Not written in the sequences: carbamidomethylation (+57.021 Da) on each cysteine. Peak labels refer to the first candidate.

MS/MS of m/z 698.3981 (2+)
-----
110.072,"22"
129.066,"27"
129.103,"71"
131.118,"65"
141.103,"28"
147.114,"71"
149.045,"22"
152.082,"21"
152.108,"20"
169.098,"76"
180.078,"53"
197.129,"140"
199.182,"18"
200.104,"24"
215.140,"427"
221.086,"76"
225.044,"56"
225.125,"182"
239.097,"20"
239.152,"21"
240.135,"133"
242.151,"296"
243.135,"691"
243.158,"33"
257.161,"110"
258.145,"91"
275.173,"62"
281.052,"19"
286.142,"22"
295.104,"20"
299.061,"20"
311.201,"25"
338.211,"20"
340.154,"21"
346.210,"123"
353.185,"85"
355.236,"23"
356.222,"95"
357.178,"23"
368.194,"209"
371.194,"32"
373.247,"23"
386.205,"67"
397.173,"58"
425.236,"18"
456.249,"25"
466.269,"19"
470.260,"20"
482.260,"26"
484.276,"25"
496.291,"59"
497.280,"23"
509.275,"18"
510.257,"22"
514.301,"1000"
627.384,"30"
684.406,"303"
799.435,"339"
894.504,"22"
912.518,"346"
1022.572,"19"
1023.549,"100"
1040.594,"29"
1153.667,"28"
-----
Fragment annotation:
ion	m/z
y1-18	129.103
int. PA-28	141.103
y1	147.114
int. PA	169.098
int. AQ	200.104
a2	215.140
b2-18	225.125
int. PAA	240.135
int. IQ	242.151
b2	243.135
y2-18	257.161
y2-17	258.145
y2	275.173
int. LDG	286.142
b3-18	338.211
y3	346.210
int. EIQ-18	353.185
int. IQL	355.236
b3	356.222
int. QLD	357.178
int. PAAQ	368.194
int. EIQ	371.194
b4-18	466.269
int. IQLD	470.260
b4	484.276
y5	514.301
y6	627.384
y7	684.406
y8	799.435
y9-18	894.504
y9	912.518
y10-18	1022.572
y10-17	1023.549
y11	1153.667
Match: LEIQLDGLPAAQK
Reliability: 0.99
Modifications: none
Molecular formula: C62H106N16O20
Calculated mass: 1394.7769 Da
Explained intensity: 83%
Protein: FERM domain-containing protein 1 (FRMD1, Q8N878)
Protein positions: 294-306
Organism: Homo sapiens
Residues whose order the peaks leave open: L1-E2, P9-A10

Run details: Species sampled: Homo sapiens. The peptides come from proteins digested with trypsin. Method used for fragmentation: HCD.